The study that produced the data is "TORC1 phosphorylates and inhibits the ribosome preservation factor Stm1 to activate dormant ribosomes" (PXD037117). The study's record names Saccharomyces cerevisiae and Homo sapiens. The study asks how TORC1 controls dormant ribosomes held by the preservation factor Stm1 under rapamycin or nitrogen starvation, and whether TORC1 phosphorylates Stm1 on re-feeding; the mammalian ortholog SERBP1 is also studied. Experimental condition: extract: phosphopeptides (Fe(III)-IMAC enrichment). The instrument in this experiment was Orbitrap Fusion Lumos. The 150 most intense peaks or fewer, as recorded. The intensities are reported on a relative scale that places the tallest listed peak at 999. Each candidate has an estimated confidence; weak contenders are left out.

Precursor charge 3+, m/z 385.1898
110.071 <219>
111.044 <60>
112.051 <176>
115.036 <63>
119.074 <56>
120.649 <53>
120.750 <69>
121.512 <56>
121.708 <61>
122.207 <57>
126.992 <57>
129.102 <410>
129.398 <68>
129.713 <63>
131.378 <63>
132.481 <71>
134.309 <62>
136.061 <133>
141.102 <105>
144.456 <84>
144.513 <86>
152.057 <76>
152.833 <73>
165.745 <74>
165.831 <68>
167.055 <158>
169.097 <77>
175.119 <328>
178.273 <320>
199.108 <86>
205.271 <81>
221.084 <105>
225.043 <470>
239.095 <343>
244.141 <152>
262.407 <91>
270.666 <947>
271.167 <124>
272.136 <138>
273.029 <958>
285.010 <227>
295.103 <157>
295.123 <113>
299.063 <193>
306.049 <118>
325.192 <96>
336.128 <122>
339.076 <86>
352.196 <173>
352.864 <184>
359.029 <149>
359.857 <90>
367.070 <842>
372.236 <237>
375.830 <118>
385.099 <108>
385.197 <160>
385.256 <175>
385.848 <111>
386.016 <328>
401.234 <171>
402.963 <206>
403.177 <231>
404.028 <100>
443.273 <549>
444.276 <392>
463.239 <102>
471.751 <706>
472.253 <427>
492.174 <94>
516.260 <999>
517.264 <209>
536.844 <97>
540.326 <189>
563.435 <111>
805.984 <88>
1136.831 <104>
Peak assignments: 175.119 y1, 244.141 y2-H3PO4, 270.666 y5-H3PO4(2+), 271.167 y5-H3PO4(2+) iso1, 372.236 y3-H3PO4, 401.234 b3, 403.177 internal MRD, 443.273 y4-H3PO4, 471.751 y8-H3PO4(2+), 472.253 y8-H3PO4(2+) iso1, 516.260 b4, 517.264 b4 iso1, 540.326 y5-H3PO4
Possible peptides: {"IMRDPAKS(ph)R": "99%"}
PTMs: phosphorylation on S8 | Monoisotopic mass: 1152.5475 Da | Measured neutral mass: 1152.548 Da